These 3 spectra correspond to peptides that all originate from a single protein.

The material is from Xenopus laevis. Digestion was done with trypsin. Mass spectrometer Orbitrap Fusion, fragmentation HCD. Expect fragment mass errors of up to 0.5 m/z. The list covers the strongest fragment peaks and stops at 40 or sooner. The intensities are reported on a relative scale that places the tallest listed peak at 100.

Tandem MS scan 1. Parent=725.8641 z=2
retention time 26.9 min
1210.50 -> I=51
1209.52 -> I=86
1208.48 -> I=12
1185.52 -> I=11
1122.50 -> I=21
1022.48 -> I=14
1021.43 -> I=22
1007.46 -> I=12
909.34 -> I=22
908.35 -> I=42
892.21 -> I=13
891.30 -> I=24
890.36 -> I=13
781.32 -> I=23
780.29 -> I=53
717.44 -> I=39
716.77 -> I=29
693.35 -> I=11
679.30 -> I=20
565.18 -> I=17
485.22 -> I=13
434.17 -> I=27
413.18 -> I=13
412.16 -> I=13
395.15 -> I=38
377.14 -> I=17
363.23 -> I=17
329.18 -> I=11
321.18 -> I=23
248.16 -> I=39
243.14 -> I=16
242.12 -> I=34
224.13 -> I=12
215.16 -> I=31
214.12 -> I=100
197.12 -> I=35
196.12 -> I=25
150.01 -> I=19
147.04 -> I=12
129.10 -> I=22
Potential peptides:
1. QISTLQSQMADTK (prob. 99%)
Peaks accounted for:
1210.50 -> I=51 [y(11) isotope]
1209.52 -> I=86 [y(11)]
1208.48 -> I=12 [unassigned]
1185.52 -> I=11 [b(11)-H2O]
1122.50 -> I=21 [y(10)]
1022.48 -> I=14 [y(9) isotope]
1021.43 -> I=22 [y(9)]
1007.46 -> I=12 [unassigned]
909.34 -> I=22 [y(8) isotope]
908.35 -> I=42 [y(8)]
892.21 -> I=13 [y(8)-NH3 isotope]
891.30 -> I=24 [y(8)-NH3]
890.36 -> I=13 [y(8)-H2O]
781.32 -> I=23 [y(7) isotope]
780.29 -> I=53 [y(7)]
717.44 -> I=39 [unassigned]
716.77 -> I=29 [p-H2O++]
693.35 -> I=11 [y(6)]
679.30 -> I=20 [unassigned]
565.18 -> I=17 [y(5)]
485.22 -> I=13 [unassigned]
434.17 -> I=27 [y(4)]
413.18 -> I=13 [b(4)-NH3]
412.16 -> I=13 [b(4)-H2O]
395.15 -> I=38 [unassigned]
377.14 -> I=17 [unassigned]
363.23 -> I=17 [y(3)]
329.18 -> I=11 [b(3)]
321.18 -> I=23 [unassigned]
248.16 -> I=39 [y(2)]
243.14 -> I=16 [unassigned]
242.12 -> I=34 [b(2)]
224.13 -> I=12 [b(2)-H2O]
215.16 -> I=31 [unassigned]
214.12 -> I=100 [a(2)]
197.12 -> I=35 [unassigned]
196.12 -> I=25 [unassigned]
150.01 -> I=19 [unassigned]
147.04 -> I=12 [y(1)]
129.10 -> I=22 [y(1)-H2O]

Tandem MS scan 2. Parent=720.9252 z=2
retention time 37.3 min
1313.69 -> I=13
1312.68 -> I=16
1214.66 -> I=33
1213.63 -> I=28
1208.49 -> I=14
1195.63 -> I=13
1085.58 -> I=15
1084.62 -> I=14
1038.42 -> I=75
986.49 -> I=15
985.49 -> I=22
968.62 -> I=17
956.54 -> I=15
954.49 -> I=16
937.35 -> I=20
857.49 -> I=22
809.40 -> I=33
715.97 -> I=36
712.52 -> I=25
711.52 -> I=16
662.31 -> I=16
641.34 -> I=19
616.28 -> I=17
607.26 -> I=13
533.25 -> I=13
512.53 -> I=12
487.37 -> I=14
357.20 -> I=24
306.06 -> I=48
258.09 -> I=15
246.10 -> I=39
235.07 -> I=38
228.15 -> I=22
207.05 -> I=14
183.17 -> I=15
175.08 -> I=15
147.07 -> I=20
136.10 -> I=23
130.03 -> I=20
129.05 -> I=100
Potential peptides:
1. KVEVQLQELQVK (prob. 99%)
Peaks accounted for:
1313.69 -> I=13 [y(11) isotope]
1312.68 -> I=16 [y(11)]
1214.66 -> I=33 [unassigned]
1213.63 -> I=28 [y(10)]
1208.49 -> I=14 [unassigned]
1195.63 -> I=13 [b(10)]
1085.58 -> I=15 [unassigned]
1084.62 -> I=14 [y(9)]
1038.42 -> I=75 [unassigned]
986.49 -> I=15 [y(8) isotope]
985.49 -> I=22 [y(8)]
968.62 -> I=17 [unassigned]
956.54 -> I=15 [unassigned]
954.49 -> I=16 [b(8)]
937.35 -> I=20 [unassigned]
857.49 -> I=22 [y(7)]
809.40 -> I=33 [unassigned]
715.97 -> I=36 [unassigned]
712.52 -> I=25 [unassigned]
711.52 -> I=16 [unassigned]
662.31 -> I=16 [unassigned]
641.34 -> I=19 [unassigned]
616.28 -> I=17 [y(5)]
607.26 -> I=13 [y(10)++]
533.25 -> I=13 [unassigned]
512.53 -> I=12 [unassigned]
487.37 -> I=14 [y(4)]
357.20 -> I=24 [b(3)]
306.06 -> I=48 [unassigned]
258.09 -> I=15 [unassigned]
246.10 -> I=39 [y(2)]
235.07 -> I=38 [unassigned]
228.15 -> I=22 [b(2)]
207.05 -> I=14 [unassigned]
183.17 -> I=15 [unassigned]
175.08 -> I=15 [unassigned]
147.07 -> I=20 [y(1)]
136.10 -> I=23 [unassigned]
130.03 -> I=20 [unassigned]
129.05 -> I=100 [y(1)-H2O]

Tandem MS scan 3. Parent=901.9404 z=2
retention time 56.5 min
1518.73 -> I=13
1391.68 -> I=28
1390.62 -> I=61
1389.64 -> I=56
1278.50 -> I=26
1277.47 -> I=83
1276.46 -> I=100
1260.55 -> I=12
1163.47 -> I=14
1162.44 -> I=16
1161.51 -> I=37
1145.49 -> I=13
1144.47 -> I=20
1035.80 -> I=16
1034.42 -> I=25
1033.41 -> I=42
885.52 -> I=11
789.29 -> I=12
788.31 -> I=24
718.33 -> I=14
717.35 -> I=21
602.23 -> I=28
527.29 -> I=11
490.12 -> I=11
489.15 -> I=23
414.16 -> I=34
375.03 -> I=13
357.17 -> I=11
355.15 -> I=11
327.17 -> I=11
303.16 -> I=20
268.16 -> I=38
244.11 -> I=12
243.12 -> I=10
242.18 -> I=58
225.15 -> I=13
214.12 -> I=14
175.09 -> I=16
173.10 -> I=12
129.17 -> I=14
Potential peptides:
1. ATLQIDQMNADLNAER (prob. 99%)
Peaks accounted for:
1518.73 -> I=13 [unassigned]
1391.68 -> I=28 [unassigned]
1390.62 -> I=61 [y(12) isotope]
1389.64 -> I=56 [y(12)]
1278.50 -> I=26 [unassigned]
1277.47 -> I=83 [y(11) isotope]
1276.46 -> I=100 [y(11)]
1260.55 -> I=12 [unassigned]
1163.47 -> I=14 [unassigned]
1162.44 -> I=16 [y(10) isotope]
1161.51 -> I=37 [y(10)]
1145.49 -> I=13 [y(10)-NH3 isotope]
1144.47 -> I=20 [y(10)-NH3]
1035.80 -> I=16 [unassigned]
1034.42 -> I=25 [y(9) isotope]
1033.41 -> I=42 [y(9)]
885.52 -> I=11 [unassigned]
789.29 -> I=12 [y(7) isotope]
788.31 -> I=24 [y(7)]
718.33 -> I=14 [unassigned]
717.35 -> I=21 [y(6)]
602.23 -> I=28 [y(5)]
527.29 -> I=11 [b(5)]
490.12 -> I=11 [unassigned]
489.15 -> I=23 [y(4)]
414.16 -> I=34 [b(4)]
375.03 -> I=13 [y(3)]
357.17 -> I=11 [y(3)-H2O]
355.15 -> I=11 [unassigned]
327.17 -> I=11 [unassigned]
303.16 -> I=20 [unassigned]
268.16 -> I=38 [b(3)-H2O]
244.11 -> I=12 [unassigned]
243.12 -> I=10 [unassigned]
242.18 -> I=58 [unassigned]
225.15 -> I=13 [unassigned]
214.12 -> I=14 [unassigned]
175.09 -> I=16 [y(1)]
173.10 -> I=12 [b(2)]
129.17 -> I=14 [unassigned]

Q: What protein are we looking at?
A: Myosin-9 (myh9.S, A0A1L8GGP5).